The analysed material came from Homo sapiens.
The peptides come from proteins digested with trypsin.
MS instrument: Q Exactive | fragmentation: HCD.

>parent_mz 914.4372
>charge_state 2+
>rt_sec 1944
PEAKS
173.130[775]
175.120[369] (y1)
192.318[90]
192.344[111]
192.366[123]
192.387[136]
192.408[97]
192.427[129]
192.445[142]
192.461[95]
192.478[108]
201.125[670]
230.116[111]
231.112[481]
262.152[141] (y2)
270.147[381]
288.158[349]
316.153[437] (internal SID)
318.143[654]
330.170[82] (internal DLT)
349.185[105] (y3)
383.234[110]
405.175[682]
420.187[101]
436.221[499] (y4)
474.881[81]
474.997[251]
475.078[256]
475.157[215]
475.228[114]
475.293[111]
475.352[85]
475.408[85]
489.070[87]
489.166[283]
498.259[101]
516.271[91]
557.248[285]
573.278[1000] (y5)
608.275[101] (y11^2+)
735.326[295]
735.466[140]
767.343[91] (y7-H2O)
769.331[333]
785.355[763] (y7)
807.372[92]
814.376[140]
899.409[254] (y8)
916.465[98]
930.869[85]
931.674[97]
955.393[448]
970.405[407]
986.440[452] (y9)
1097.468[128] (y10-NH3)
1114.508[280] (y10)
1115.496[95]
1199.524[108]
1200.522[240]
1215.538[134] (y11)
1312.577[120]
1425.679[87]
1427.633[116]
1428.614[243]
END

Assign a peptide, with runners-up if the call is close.
SPSIDLTQSNPDHSSSR
Match confidence: very high
Alternative assignments: n/a